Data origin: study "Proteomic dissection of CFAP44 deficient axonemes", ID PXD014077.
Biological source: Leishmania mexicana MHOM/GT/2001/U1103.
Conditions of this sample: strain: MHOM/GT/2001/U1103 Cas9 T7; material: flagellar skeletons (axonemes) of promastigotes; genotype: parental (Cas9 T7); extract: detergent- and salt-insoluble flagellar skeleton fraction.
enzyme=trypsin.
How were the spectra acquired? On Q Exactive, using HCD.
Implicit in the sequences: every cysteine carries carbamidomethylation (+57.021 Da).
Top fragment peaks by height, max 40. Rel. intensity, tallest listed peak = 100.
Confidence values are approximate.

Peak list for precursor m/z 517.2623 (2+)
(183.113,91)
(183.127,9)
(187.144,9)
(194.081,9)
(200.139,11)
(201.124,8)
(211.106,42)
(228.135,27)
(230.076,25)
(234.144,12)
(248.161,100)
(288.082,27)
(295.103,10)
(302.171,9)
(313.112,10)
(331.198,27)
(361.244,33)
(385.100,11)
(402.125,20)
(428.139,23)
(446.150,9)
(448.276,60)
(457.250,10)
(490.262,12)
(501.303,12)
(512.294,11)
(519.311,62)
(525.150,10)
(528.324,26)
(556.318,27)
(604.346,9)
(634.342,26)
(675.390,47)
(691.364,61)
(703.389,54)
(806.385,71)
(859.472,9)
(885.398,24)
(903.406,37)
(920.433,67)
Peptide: LNDGDASLTK (confident)
Molecular formula: C42H72N12O18
Monoisotopic mass: 1032.5088 Da
Precursor error: +1.3 ppm
Intensity explained: 68%
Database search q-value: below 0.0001
Species: Leishmania mexicana
Order taken from the database: T9-K10
Matched peaks:
| m/z | ion |
|---|---|
| 248.161 | y2 |
| 361.244 | y3 |
| 448.276 | y4 |
| 519.311 | y5 |
| 634.342 | y6 |
| 691.364 | y7 |
| 806.385 | y8 |
| 920.433 | y9 |
| 228.135 | b2 |
| 501.303 | y5-H2O |
| 903.406 | y9-NH3 |
| 211.106 | b2-NH3 |
| 200.139 | a2 |
| 183.113 | int SL-H2O |
| 201.124 | int SL |
| 230.076 | int ND |
| 288.082 | int DGD |
| 302.171 | int SLT |
| 402.125 | int NDGD |